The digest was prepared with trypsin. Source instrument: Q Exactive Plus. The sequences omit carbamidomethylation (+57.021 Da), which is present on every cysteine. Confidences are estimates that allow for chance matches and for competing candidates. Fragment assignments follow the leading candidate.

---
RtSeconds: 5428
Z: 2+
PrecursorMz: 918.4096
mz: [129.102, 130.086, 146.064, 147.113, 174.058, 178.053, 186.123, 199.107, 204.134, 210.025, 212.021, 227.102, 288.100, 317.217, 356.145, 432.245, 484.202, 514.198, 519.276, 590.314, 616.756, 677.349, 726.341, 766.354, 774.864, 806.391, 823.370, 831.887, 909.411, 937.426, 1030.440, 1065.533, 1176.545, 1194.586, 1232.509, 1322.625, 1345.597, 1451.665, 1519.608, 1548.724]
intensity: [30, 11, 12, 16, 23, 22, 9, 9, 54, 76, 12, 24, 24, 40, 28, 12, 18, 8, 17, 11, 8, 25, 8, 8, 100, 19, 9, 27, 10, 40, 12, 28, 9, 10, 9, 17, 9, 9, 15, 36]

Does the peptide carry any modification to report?
Yes, report acetylation on the N-terminus.

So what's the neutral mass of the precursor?
M = (m/z − 1.00728) × 2 = 1834.805 Da.

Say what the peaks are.
129.102 y1-H2O, 130.086 y1-NH3, 146.064 a1, 147.113 y1, 174.058 b1, 186.123 y2-H2O, 199.107 int. PE-CO, 204.134 y2, 227.102 int. PE, 288.100 b2, 317.217 y3, 356.145 int. PEE, 432.245 y4, 484.202 int. PEEQ, 514.198 b4, 519.276 y5, 590.314 y6, 677.349 y7, 726.341 y13^2+, 766.354 y14-NH3^2+, 774.864 y14^2+, 806.391 y8, 823.370 y15-NH3^2+, 831.887 y15^2+, 909.411 precursor-H2O^2+, 937.426 y9, 1030.440 b8, 1065.533 y10, 1176.545 y11-NH3, 1322.625 y12, 1451.665 y13, 1519.608 b13, 1548.724 y14

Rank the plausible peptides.
[Acetyl]-MNPEEQKMESASDLGK (confident, 99%)